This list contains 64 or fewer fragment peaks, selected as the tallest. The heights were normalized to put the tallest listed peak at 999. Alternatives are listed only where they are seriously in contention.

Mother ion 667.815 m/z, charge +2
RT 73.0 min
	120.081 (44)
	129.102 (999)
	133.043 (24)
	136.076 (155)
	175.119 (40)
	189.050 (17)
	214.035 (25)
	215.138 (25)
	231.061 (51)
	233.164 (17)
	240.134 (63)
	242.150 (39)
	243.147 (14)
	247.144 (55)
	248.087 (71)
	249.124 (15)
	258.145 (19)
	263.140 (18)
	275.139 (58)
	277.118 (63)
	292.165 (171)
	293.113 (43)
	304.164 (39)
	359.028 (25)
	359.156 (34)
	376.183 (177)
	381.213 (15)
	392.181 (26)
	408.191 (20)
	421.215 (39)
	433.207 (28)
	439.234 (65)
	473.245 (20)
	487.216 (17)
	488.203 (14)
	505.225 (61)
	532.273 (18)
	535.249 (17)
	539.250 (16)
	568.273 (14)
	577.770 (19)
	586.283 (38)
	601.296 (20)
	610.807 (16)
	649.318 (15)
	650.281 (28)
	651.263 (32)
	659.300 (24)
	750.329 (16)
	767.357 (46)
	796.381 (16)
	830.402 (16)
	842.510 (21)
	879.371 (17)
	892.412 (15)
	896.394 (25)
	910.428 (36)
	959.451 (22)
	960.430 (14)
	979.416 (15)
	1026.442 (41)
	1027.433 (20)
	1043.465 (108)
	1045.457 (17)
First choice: YKFEVYEKND
P(correct): 99%
PTMs: none
Intensity explained: 50%
Protein: Dihydrofolate reductase (DHFR, P00374)
Protein positions: 178-187
Taxon: Homo sapiens
Measured neutral mass: 1333.615 Da
Residues whose order the peaks leave open: V5-Y6
Identified fragments: 120.081 (F immonium); 136.076 (Y immonium); 231.061 (y2-NH3); 240.134 (int. EK-H2O); 248.087 (y2); 249.124 (int. FE-CO); 258.145 (int. EK); 263.140 (int. VY); 275.139 (b2-NH3); 277.118 (int. FE); 292.165 (b2); 293.113 (int. YE); 359.156 (y3-NH3); 376.183 (y3); 392.181 (int. EVY); 439.234 (b3); 487.216 (y4-H2O); 488.203 (y4-NH3); 505.225 (y4); 535.249 (int. YEKN); 539.250 (int. FEVY); 568.273 (b4); 577.770 (y9-NH3(2+)); 586.283 (y9(2+)); 601.296 (b9(2+)); 650.281 (y5-H2O); 651.263 (y5-NH3); 659.300 (parent-NH3(2+)); 750.329 (y6-NH3); 767.357 (y6); 830.402 (b6); 879.371 (y7-NH3); 896.394 (y7); 959.451 (b7); 1026.442 (y8-NH3); 1043.465 (y8)

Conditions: Taxon: Homo sapiens. Sample conditions: strain: primary erythroid progenitor (CFU-E) cells; material: whole cell lysate; clinical group: healthy donor; treatment: unstimulated, growth factor deprived; method: label-free LC-MS/MS, Q Exactive. For these spectra the fragmentation method was HCD.